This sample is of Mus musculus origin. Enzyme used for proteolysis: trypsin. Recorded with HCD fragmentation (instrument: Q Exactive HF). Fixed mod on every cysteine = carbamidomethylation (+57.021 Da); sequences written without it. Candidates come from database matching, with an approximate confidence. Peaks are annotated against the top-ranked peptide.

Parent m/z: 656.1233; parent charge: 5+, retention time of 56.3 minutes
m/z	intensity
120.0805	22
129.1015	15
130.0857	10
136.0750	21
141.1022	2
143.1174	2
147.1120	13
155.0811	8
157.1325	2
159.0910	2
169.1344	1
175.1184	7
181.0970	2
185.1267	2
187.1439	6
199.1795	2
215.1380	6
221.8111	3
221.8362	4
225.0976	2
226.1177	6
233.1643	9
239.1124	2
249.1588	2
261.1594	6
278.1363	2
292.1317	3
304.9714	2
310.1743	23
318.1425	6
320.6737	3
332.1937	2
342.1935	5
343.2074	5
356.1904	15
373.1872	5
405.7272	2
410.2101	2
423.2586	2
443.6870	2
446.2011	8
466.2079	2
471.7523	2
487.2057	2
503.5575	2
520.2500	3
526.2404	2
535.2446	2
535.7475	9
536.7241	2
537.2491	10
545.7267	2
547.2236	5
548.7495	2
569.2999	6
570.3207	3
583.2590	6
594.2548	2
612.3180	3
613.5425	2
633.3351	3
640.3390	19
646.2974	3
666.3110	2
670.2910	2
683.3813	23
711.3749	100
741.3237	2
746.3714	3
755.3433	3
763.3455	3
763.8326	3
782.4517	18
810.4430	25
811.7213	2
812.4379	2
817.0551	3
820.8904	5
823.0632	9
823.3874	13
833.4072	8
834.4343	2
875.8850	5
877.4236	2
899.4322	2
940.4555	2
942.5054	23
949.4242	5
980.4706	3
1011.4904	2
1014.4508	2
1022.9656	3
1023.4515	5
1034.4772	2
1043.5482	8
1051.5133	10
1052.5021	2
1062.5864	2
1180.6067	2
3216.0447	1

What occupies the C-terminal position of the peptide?
That is lysine (K).

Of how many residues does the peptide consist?
29 residues long.

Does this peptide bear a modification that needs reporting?
None.

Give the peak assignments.
120.0805: imm(F)
129.1015: y1-H2O
130.0857: y1-NH3
136.0750: imm(Y)
147.1120: y1
155.0811: int. PG
225.0976: int. HS
226.1177: int. PQ
233.1643: int. FI-CO
239.1124: int. TH
261.1594: int. FI
310.1743: y2
318.1425: int. PGY
320.6737: b6++
343.2074: b3
356.1904: b7++
373.1872: int. PQF
405.7272: b8++
423.2586: y3
446.2011: int. PGYQ
471.7523: y7++
520.2500: int. PQFF
569.2999: b5
570.3207: y4
583.2590: int. PGYQH
633.3351: int. PQFFI
640.3390: b6
670.2910: int. PGYQHS
683.3813: a7
711.3749: b7
782.4517: a8
810.4430: b8
823.0632: y21+++
899.4322: y15++
942.5054: y7
1011.4904: y17++
1043.5482: y8
1180.6067: y9

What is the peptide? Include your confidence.
VSRPEAAVPGYQHSSESVNTHTPQFFIYK (almost certain)